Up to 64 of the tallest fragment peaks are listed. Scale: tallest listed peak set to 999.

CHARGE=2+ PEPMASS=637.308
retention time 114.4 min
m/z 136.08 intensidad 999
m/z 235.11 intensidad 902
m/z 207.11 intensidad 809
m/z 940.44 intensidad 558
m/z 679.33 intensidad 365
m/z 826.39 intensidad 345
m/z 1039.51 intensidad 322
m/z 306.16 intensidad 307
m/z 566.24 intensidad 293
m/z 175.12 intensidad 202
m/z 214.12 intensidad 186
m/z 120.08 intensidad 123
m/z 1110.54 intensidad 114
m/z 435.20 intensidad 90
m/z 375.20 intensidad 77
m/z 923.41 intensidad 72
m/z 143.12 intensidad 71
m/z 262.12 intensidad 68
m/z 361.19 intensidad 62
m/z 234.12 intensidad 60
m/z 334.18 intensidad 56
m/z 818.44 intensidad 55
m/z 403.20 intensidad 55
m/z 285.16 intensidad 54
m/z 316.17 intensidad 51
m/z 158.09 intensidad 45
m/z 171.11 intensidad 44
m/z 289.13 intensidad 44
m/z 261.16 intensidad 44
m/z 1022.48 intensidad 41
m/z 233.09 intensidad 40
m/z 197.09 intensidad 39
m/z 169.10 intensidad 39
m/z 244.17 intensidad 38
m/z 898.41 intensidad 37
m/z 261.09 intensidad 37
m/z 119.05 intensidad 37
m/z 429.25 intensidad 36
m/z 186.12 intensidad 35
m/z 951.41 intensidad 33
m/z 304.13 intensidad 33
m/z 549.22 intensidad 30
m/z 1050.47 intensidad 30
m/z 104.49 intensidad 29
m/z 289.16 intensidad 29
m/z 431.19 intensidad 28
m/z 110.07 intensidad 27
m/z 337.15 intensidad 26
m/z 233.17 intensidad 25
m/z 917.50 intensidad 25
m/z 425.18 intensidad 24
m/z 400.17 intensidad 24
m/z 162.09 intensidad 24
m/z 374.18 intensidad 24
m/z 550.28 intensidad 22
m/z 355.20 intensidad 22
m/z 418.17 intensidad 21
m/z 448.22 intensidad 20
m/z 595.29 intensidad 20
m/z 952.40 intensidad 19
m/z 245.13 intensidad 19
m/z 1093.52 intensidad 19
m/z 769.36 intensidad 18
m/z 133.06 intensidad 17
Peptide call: YAVNFLMEMR 99%
PTMs: none
Monoisotopic mass: 1272.5995 Da
Intensity explained: 89%
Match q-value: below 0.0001
Protein match: Flagellar associated protein (CHLRE_14g614850v5, A0A2K3CXH6)
Position in protein: 1716-1725
Precursor neutral mass: 1272.601 Da
Order taken from the database: none
Marked peaks:
  120.08 imm F
  136.08 imm Y
  143.12 internal AV-28
  158.09 y1-17
  171.11 internal AV
  175.12 y1
  186.12 internal VN-28
  207.11 a2
  214.12 internal VN
  233.17 internal FL-28
  234.12 internal NF-28
  235.11 b2
  245.13 internal LM
  261.09 internal ME
  261.16 internal FL
  262.12 internal NF
  285.16 internal AVN
  306.16 y2
  316.17 b3-18
  334.18 b3
  361.19 internal VNF
  374.18 internal LME
  375.20 internal NFL
  418.17 y3-17
  431.19 b4-17
  435.20 y3
  448.22 b4
  549.22 y4-17
  566.24 y4
  595.29 b5
  679.33 y5
  826.39 y6
  923.41 y7-17
  940.44 y7
  1022.48 y8-17
  1039.51 y8
  1093.52 y9-17
  1110.54 y9

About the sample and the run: The specimen is from Chlamydomonas reinhardtii. Recorded for this sample: strain: 21gr (CC-1690, mt+); genotype: wild type; material: cilia. The digestion used trypsin. The peptide ions were fragmented by HCD; the mass spectrometer was Q Exactive HF.